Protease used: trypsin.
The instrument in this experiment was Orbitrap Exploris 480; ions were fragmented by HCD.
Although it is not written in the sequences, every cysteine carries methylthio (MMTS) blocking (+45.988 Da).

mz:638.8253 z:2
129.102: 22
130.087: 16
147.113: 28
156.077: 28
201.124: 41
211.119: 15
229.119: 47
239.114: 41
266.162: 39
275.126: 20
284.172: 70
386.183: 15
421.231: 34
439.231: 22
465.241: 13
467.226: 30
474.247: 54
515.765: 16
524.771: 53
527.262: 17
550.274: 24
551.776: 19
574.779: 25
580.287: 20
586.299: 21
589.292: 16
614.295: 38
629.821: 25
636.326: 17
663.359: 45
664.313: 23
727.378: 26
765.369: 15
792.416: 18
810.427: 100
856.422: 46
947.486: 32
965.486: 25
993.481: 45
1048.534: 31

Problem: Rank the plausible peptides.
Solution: VETHFIEHHK, high

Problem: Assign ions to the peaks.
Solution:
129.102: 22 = y1-H2O
130.087: 16 = y1-NH3
147.113: 28 = y1
156.077: 28 = n/a
201.124: 41 = a2
211.119: 15 = int(TH-CO)
229.119: 47 = b2
239.114: 41 = int(TH)
266.162: 39 = y2-H2O
275.126: 20 = int(HH)
284.172: 70 = y2
386.183: 15 = int(THF)
421.231: 34 = y3
439.231: 22 = a4
465.241: 13 = y7-H2O++
467.226: 30 = b4
474.247: 54 = y7++
515.765: 16 = y8-H2O++
524.771: 53 = y8++
527.262: 17 = int(HFIE)
550.274: 24 = y4
551.776: 19 = n/a
574.779: 25 = n/a
580.287: 20 = y9-H2O++
586.299: 21 = a5
589.292: 16 = y9++
614.295: 38 = b5
629.821: 25 = parent-H2O++
636.326: 17 = n/a
663.359: 45 = y5
664.313: 23 = n/a
727.378: 26 = b6
765.369: 15 = n/a
792.416: 18 = y6-H2O
810.427: 100 = y6
856.422: 46 = b7
947.486: 32 = y7
965.486: 25 = a8
993.481: 45 = b8
1048.534: 31 = y8

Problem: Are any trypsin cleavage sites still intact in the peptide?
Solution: Zero.